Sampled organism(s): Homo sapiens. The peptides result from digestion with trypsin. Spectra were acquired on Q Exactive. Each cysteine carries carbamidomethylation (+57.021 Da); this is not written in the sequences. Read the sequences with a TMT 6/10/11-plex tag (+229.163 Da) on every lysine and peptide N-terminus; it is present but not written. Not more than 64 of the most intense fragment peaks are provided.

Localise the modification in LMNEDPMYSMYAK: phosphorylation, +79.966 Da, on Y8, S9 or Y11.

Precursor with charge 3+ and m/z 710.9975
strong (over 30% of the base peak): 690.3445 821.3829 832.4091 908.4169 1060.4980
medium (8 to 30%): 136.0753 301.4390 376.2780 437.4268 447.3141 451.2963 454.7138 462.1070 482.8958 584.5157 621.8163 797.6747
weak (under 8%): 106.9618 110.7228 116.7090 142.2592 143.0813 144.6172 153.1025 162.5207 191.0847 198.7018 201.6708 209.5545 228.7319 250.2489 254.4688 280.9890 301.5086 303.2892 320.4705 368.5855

The site turns out to be Y11: LMNEDPMYSMY(+79.97)AK. Take y3 at 690.3445 and y4 at 821.3829: this evidence fits Y11 and not S9. The modification must be on Y11, not on Y8, to fit y3 at 690.3445, y4 at 821.3829 and y5 at 908.4169.

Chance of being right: 99%
What each peak is: 376.2780 is y1, 447.3141 is y2, 690.3445 is y3, 821.3829 is y4, 908.4169 is y5, 454.7138 is y5++, 832.4091 is b5, 1060.4980 is b7, 462.1070 is SMY(+79.97) internal, 136.0753 is immonium Y